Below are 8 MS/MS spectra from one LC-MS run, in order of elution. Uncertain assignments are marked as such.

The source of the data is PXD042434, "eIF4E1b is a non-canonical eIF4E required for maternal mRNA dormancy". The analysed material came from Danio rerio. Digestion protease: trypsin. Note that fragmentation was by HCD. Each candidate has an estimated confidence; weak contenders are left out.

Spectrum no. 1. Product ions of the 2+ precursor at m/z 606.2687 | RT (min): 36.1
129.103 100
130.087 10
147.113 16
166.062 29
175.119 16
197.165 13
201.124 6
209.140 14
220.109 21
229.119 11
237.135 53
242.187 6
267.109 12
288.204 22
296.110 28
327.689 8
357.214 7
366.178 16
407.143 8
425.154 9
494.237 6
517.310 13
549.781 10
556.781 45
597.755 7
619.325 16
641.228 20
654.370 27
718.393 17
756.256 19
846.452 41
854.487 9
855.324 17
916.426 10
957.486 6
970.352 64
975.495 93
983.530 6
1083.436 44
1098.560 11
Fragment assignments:
ion	m/z
y1	147.11
y2	296.11
y3	425.15
y5	641.23
y6	756.26
y7	855.32
y8	970.35
y9	1083.44
b2	242.19
b3	357.21
b8	916.43
y1-H2O	129.10
y1-NH3	130.09
y3-H2O	407.14
precursor-NH3(2+)	597.76
Best match: KLDVDSEEC[+45.9877]K (prob. 90%)
Likely co-fragmented peptide: VHEQVMAEIR, 2+, precursor 606.31. Ions: y1 175.12, b2 237.14, y2 288.20, b3 366.18, b4 494.24, y5 619.33, y6 718.39, y7 846.45, y8 975.50

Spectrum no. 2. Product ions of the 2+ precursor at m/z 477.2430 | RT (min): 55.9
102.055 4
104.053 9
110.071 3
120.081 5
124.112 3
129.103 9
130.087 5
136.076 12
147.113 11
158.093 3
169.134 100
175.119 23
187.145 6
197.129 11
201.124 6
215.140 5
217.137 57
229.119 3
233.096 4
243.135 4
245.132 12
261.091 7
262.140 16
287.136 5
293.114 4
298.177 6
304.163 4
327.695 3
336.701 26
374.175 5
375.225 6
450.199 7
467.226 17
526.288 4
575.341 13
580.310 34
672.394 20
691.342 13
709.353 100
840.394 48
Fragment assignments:
ion	m/z
y1	175.12
y2	304.16
y3	467.23
y4	580.31
y5	709.35
y6	840.39
b2	245.13
b3	374.18
y1-NH3	158.09
y2-NH3	287.14
y3-NH3	450.20
y5-H2O	691.34
a2	217.14
internal EL-CO	215.14
internal ME-CO	233.10
internal EL	243.14
internal ME	261.09
internal YE	293.11
imm(E)	102.06
imm(M)	104.05
imm(Y)	136.08
Best match: LMELYER (prob. 70%); or LMEIYER (prob. 30%)

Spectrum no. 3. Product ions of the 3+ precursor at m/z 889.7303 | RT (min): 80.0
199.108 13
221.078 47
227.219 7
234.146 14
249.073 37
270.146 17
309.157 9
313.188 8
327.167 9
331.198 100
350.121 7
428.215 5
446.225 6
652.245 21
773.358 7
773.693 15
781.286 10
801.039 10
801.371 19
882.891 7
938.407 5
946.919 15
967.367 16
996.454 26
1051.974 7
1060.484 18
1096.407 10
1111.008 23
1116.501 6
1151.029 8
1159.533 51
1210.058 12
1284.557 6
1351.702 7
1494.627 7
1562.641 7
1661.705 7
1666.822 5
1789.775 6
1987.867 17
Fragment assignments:
ion	m/z
y2	234.15
y3	331.20
y4	446.23
y6	652.25
y7	781.29
y8	967.37
y9	1096.41
y13	1494.63
y15(2+)	882.89
y16(2+)	946.92
y17(2+)	996.45
y18(2+)	1060.48
y19(2+)	1111.01
y20(2+)	1159.53
y20(3+)	773.36
y21(2+)	1210.06
y22(2+)	1284.56
b2	249.07
b3	350.12
y3-H2O	313.19
y4-H2O	428.22
y16-NH3(2+)	938.41
y18-NH3(2+)	1051.97
y20-NH3(2+)	1151.03
a2	221.08
internal TP	199.11
internal PTQ-H2O	309.16
internal PTQ	327.17
y20(3+) M+1	773.69
Best match: VC[+45.9877]TPTQVQNRPTSIEWEGC[+45.9877]DPSK (prob. 90%)

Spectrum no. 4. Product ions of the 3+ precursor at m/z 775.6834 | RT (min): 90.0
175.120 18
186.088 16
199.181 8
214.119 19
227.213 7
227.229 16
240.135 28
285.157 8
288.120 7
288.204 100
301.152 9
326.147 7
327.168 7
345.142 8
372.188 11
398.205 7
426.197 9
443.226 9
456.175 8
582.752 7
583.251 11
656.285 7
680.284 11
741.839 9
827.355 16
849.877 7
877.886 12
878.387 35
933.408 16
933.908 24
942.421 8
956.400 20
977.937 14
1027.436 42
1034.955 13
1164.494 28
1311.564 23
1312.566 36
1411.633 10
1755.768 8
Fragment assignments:
ion	m/z
y1	175.12
y2	288.20
y6	680.28
y7	827.36
y8	956.40
y9	1027.44
y10	1164.49
y10(2+)	582.75
y11	1311.56
y11(2+)	656.29
y16(2+)	877.89
b4	372.19
b5	443.23
y17-NH3(2+)	933.41
b3-H2O	240.14
b5-NH3	426.20
internal NA	186.09
internal VN	214.12
internal VNA	285.16
internal SEA	288.12
internal SVN	301.15
internal GSEA	345.14
y17-NH3(2+) M+1	933.91
y11 M+1	1312.57
Best match: ASVNAQGSEAVFHAEFGAC[+45.9877]DIR (prob. 90%)

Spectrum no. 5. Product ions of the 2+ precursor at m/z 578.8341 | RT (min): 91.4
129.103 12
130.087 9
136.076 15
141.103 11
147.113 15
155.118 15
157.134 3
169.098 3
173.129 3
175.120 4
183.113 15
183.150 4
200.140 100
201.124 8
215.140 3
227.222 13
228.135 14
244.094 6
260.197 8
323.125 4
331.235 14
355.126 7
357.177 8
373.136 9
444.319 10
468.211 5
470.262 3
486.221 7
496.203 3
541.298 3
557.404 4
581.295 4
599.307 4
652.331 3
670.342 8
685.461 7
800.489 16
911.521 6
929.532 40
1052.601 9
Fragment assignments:
ion	m/z
y1	147.11
y2	260.20
y3	331.24
y4	444.32
y5	557.40
y6	685.46
y7	800.49
y8	929.53
b2	228.14
b3	357.18
y1-H2O	129.10
y1-NH3	130.09
y8-H2O	911.52
a2	200.14
internal DQ	244.09
internal EDQ-H2O	355.13
internal EDQ	373.14
internal DQLL	470.26
internal IEDQ	486.22
Best match: NIEDQLLALK (prob. 99%)

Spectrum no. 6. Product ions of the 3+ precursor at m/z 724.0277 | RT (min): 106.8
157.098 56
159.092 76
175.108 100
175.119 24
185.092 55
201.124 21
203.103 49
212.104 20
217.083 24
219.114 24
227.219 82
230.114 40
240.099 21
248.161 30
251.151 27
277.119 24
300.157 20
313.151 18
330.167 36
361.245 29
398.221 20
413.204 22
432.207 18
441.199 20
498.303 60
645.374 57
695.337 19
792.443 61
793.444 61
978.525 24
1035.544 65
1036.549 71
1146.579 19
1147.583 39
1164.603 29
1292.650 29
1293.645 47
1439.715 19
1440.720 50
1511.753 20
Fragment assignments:
ion	m/z
y2	248.16
y3	361.25
y4	498.30
y5	645.37
y6	792.44
y7	978.53
y8	1035.54
y10	1292.65
y11	1439.72
b2	203.10
b4	432.21
y9-NH3	1146.58
b2-H2O	185.09
b3-H2O	313.15
a2	175.11
internal TQ-H2O	212.10
internal TD	217.08
internal AF	219.11
internal TQ	230.11
internal HL	251.15
internal FE	277.12
internal DLA	300.16
internal TDL	330.17
internal FHL	398.22
imm(W)	159.09
y6 M+1	793.44
y8 M+1	1036.55
Best match: TTQTDLAFEQGWFFHLTK (prob. 99%)

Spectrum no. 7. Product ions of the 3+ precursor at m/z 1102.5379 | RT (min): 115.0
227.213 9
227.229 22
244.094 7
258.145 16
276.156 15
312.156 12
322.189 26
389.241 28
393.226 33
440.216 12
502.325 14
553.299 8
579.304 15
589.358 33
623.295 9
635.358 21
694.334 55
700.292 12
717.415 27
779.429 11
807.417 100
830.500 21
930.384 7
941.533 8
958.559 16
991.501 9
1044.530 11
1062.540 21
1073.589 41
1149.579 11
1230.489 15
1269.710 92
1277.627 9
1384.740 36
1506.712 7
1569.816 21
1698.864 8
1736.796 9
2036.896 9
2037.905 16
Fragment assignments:
ion	m/z
y2	276.16
y3	389.24
y4	502.33
y5	589.36
y6	717.42
y7	830.50
y8	958.56
y9	1073.59
y11	1269.71
y11(2+)	635.36
y12	1384.74
y14	1569.82
y15	1698.86
b3	322.19
b4	393.23
b5	579.30
b6	694.33
b7	807.42
b9	991.50
b10	1062.54
b11	1149.58
b12	1277.63
b14	1506.71
b16	1736.80
b19	2036.90
y2-H2O	258.15
y8-NH3	941.53
b10-H2O	1044.53
internal QD	244.09
internal DPV	312.16
internal QDPV	440.22
internal PVDQL	553.30
b19 M+1	2037.91
Best match: ALHAWDLPSASQNDTEGQDPVDQLQSLLEK (prob. 99%)

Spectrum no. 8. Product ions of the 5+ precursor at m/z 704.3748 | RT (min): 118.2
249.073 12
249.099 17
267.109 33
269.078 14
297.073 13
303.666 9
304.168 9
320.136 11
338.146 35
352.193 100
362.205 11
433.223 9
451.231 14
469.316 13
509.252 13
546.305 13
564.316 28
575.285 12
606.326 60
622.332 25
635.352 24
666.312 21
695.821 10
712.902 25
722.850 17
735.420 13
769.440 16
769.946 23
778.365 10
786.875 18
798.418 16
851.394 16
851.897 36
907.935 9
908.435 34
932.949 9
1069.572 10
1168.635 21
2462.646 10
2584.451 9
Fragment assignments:
ion	m/z
y3	362.21
y5	606.33
y5(2+)	303.67
y6(2+)	352.19
b2	267.11
b3	338.15
b4	451.23
b5	564.32
b6	635.35
b7	798.42
b10	1069.57
b11	1168.64
b13(2+)	712.90
b14(2+)	769.44
b2-H2O	249.10
b3-H2O	320.14
b4-H2O	433.22
b5-H2O	546.31
internal VC[+45.9877]	249.07
internal VKQL	469.32
b14(2+) M+1	769.95
Best match: EHALLAYTLGVKQLVVC[+45.9877]VNKMDLTEPPFSQK (prob. 90%)